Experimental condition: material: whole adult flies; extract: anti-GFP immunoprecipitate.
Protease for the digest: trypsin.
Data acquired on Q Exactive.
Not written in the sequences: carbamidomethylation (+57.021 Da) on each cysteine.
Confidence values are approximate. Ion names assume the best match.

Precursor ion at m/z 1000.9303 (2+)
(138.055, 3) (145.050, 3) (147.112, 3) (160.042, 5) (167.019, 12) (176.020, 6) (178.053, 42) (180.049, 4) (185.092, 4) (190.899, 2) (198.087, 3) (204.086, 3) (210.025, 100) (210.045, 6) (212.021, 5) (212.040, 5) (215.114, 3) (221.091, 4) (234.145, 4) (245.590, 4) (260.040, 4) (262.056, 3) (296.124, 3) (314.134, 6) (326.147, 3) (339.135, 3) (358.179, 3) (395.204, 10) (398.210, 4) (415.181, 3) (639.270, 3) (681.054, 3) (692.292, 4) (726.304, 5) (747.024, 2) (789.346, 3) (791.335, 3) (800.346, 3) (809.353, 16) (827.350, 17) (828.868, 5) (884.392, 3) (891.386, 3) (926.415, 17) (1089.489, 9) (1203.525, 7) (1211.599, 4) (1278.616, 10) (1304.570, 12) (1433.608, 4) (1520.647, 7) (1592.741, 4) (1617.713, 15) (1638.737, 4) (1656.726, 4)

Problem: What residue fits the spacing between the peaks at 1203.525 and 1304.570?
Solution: Measured gap 101.045 versus residue mass 101.048: a match to threonine (T).

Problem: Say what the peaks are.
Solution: {"395.204": "y3 +GYR", "639.270": "y5 +ED", "726.304": "y6 +S", "827.350": "y7 +T", "926.415": "y8 +V", "1089.489": "y9 +Y", "1203.525": "y10 +N", "1304.570": "y11 +T", "1433.608": "y12 +E", "1520.647": "y13 +S", "1617.713": "y14 +P", "809.353": "y14++", "221.091": "b2 +YG", "800.346": "y14-H2O++", "296.124": "int(PSE-H2O)", "314.134": "int(PSE)", "415.181": "int(PSET)", "692.292": "int(PSETNY)"}

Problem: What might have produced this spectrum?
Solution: YGYPSETNYVTSEDGYR - 99%

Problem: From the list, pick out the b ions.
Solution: b2.

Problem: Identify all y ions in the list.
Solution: y3, y5, y6, y7, y8, y9, y10, y11, y12, y13 and y14.

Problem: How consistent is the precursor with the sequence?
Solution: The theoretical m/z is 1000.9291, which gives an error of +1.2 ppm.

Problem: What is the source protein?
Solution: AB hydrolase-1 domain-containing protein (Dmel\CG17097, E2QCS7), residues 733 to 749 (not unique: other genes encoding it, 1).